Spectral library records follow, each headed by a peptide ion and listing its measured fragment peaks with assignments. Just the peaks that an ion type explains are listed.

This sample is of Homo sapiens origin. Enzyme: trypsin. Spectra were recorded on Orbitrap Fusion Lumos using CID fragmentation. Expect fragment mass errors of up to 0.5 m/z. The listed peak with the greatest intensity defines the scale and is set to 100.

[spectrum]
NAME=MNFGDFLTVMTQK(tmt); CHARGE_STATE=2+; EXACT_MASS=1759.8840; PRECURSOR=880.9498
m/e & I & Ion \\
376.29 & 26 & y1 \\
393.25 & 3 & b3 \\
486.33 & 3 & y2-H2O \\
504.33 & 17 & y2 \\
505.27 & 3 & y2 isotope \\
565.16 & 5 & b5 \\
605.37 & 38 & y3 \\
606.35 & 3 & y3 isotope \\
695.27 & 7 & b6-NH3 \\
712.25 & 3 & b6 \\
718.43 & 5 & y4-H2O \\
736.41 & 100 & y4 \\
737.39 & 9 & y4 isotope \\
758.47 & 5 & y11++ \\
808.28 & 21 & b7-NH3 \\
825.33 & 11 & b7 \\
835.50 & 33 & y5 \\
836.33 & 5 & y5 isotope \\
871.96 & 6 & parent-H2O++ \\
908.34 & 4 & b8-H2O \\
909.31 & 7 & b8-NH3 \\
926.42 & 5 & b8 \\
936.52 & 63 & y6 \\
937.54 & 10 & y6 isotope \\
1007.41 & 12 & b9-H2O \\
1008.36 & 21 & b9-NH3 \\
1025.46 & 22 & b9 \\
1026.41 & 4 & b9 isotope \\
1049.59 & 21 & y7 \\
1050.60 & 3 & y7 isotope \\
1138.51 & 7 & b10-H2O \\
1156.41 & 10 & b10 \\
1157.40 & 3 & b10 isotope \\
1196.67 & 13 & y8 \\
1197.62 & 2 & y8 isotope \\
1239.47 & 4 & b11-H2O \\
1257.53 & 6 & b11 \\
1311.76 & 4 & y9 \\
1367.62 & 7 & b12-H2O \\
1368.68 & 8 & y10 \\
1385.67 & 11 & b12 \\
1386.65 & 2 & b12 isotope \\
Confidence in the match: 99%

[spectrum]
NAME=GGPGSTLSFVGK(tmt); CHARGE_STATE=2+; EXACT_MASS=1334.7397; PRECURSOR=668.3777
m/e & I & Ion \\
376.19 & 36 & y1 \\
377.09 & 6 & y1 isotope \\
433.23 & 100 & y2 \\
434.12 & 10 & y2 isotope \\
439.05 & 6 & b6-H2O \\
532.30 & 58 & y3 \\
533.22 & 6 & y3 isotope \\
534.21 & 15 & y8++ \\
552.26 & 16 & b7-H2O \\
570.24 & 14 & b7 \\
611.32 & 28 & y10++ \\
639.18 & 12 & b8-H2O \\
657.31 & 6 & b8 \\
659.40 & 15 & parent-H2O++ \\
679.33 & 36 & y4 \\
680.34 & 7 & y4 isotope \\
766.40 & 65 & y5 \\
767.22 & 11 & y5 isotope \\
786.23 & 18 & b9-H2O \\
804.19 & 10 & b9 \\
879.37 & 18 & y6 \\
885.33 & 23 & b10-H2O \\
886.30 & 8 & b10-H2O isotope \\
903.38 & 24 & b10 \\
960.35 & 6 & b11 \\
980.43 & 15 & y7 \\
Confidence in the match: 99%

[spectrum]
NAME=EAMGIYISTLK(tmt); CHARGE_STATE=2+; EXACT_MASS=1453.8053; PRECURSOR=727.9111
m/e & I & Ion \\
371.18 & 8 & b4-H2O \\
376.27 & 100 & y1 \\
377.23 & 9 & y1 isotope \\
484.17 & 7 & b5-H2O \\
489.26 & 44 & y2 \\
502.17 & 14 & b5 \\
590.38 & 24 & y3 \\
627.97 & 7 & y9++ \\
647.25 & 16 & b6-H2O \\
660.34 & 25 & y4-NH3 \\
665.21 & 15 & b6 \\
677.44 & 57 & y4 \\
719.07 & 16 & parent-H2O++ \\
750.31 & 11 & a7 \\
760.35 & 9 & b7-H2O \\
778.37 & 27 & b7 \\
790.41 & 31 & y5 \\
791.36 & 13 & y5 isotope \\
847.27 & 8 & b8-H2O \\
865.50 & 10 & b8 \\
948.35 & 14 & b9-H2O \\
953.52 & 56 & y6 \\
954.52 & 9 & y6 isotope \\
966.51 & 11 & b9 \\
1061.42 & 19 & b10-H2O \\
1079.49 & 25 & b10 \\
1080.51 & 11 & b10 isotope \\
Confidence in the match: 99%

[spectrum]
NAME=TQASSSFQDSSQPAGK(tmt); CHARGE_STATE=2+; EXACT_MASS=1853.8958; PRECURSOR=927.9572
m/e & I & Ion \\
433.22 & 15 & y2 \\
601.33 & 100 & y4 \\
602.21 & 17 & y4 isotope \\
712.38 & 2 & y5-NH3 \\
729.42 & 10 & y5 \\
730.33 & 3 & y5 isotope \\
816.40 & 6 & y6 \\
903.41 & 11 & y7 \\
952.18 & 2 & b9 \\
1018.40 & 15 & y8 \\
1019.50 & 2 & y8 isotope \\
1039.28 & 4 & b10 \\
1146.44 & 10 & y9 \\
1236.40 & 14 & b12-H2O \\
1254.48 & 19 & b12 \\
1255.34 & 7 & b12 isotope \\
1293.56 & 6 & y10 \\
1380.66 & 4 & y11 \\
1381.69 & 2 & y11 isotope \\
1422.55 & 5 & b14 \\
1461.42 & 3 & b15-H2O \\
1625.69 & 6 & y14 \\
Confidence in the match: 99%

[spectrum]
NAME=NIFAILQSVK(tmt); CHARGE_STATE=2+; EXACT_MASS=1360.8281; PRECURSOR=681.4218
m/e & I & Ion \\
357.16 & 18 & b3-H2O \\
376.19 & 100 & y1 \\
475.19 & 32 & y2 \\
562.23 & 52 & y3 \\
567.94 & 10 & y8++ \\
690.29 & 14 & y4 \\
803.39 & 16 & y5 \\
887.43 & 34 & b8 \\
968.57 & 23 & b9-H2O \\
986.48 & 29 & b9 \\
987.42 & 15 & b9 isotope \\
Confidence in the match: 99%